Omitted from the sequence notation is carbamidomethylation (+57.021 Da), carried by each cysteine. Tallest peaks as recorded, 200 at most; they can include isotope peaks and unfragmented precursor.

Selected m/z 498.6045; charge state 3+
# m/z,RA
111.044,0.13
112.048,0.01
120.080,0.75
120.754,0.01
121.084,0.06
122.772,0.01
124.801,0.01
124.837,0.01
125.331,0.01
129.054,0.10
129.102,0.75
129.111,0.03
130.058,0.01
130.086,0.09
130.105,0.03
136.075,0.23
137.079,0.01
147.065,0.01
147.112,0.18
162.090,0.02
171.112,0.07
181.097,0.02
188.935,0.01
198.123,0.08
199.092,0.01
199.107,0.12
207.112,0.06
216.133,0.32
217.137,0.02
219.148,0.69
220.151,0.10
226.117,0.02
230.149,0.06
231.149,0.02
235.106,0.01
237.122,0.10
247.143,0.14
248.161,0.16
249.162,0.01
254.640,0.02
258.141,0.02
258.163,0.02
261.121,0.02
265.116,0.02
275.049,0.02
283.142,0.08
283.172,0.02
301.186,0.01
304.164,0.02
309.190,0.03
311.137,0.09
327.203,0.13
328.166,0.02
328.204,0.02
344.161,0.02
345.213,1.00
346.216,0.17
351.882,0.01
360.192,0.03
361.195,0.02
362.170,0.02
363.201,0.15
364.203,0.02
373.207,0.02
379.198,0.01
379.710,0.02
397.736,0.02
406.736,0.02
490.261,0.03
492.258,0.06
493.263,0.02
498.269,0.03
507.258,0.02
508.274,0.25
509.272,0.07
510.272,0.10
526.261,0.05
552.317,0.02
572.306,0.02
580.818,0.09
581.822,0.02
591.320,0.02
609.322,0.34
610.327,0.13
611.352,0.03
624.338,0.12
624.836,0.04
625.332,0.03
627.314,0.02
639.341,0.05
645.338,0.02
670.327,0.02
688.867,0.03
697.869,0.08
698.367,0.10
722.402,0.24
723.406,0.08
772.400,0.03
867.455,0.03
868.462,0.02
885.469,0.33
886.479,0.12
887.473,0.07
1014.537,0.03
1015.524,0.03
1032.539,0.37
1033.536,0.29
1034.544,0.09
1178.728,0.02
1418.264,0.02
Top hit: VFSKFYLTYPTK 99%
Mods: none | Calculated mass: 1492.7966 Da | Explained intensity: 88% | Bonds covered: 11 of 11 | Protein: BTB/POZ domain-containing protein KCTD14 (KCTD14, Q9BQ13) | Residues: 228-239 | Organism: Homo sapiens | Measured neutral mass: 1492.792 Da | Residues the ladder does not order: none
Annotated peaks:
ion	m/z
imm(F)	120.080
imm(F) M+1	121.084
y(1)-H2O	129.102
y(1)-NH3	130.086
imm(Y)	136.075
imm(Y) M+1	137.079
y(1)	147.112
int. PT-CO	171.112
int. PT-H2O	181.097
int. SK-H2O	198.123
int. PT	199.107
int. FS-CO	207.112
int. SK	216.133
int. SK M+1	217.137
a(2)	219.148
a(2) M+1	220.151
y(2)-H2O	230.149
int. FS	235.106
int. TY-CO	237.122
b(2)	247.143
y(2)	248.161
y(2) M+1	249.162
y(4)++	254.640
int. YP	261.121
int. TY	265.116
int. FY-CO	283.142
int. FY	311.137
y(3)-H2O	327.203
y(3)-H2O M+1	328.204
int. TYP-H2O	344.161
y(3)	345.213
y(3) M+1	346.216
int. TYP	362.170
int. FSK	363.201
int. FSK M+1	364.203
y(4)-H2O	490.261
y(4)	508.274
int. FSKF	510.272
int. SKFY	526.261
int. KFYL	552.317
y(9)-NH3++	572.306
y(9)++	580.818
b(5)-H2O	591.320
y(5)	609.322
y(5) M+1	610.327
y(10)++	624.338
y(10)++ M+1	624.836
y(10)++ M+2	625.332
y(11)-H2O++	688.867
y(11)++	697.869
y(11)++ M+1	698.367
y(6)	722.402
y(6) M+1	723.406
b(6)	772.400
y(7)-H2O	867.455
y(7)-H2O M+1	868.462
y(7)	885.469
y(7) M+1	886.479
y(8)-H2O	1014.537
y(8)	1032.539
y(8) M+1	1033.536
y(8) M+2	1034.544

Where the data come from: This one is from Homo sapiens. Protease used: trypsin. Tandem mass spectra were obtained by HCD.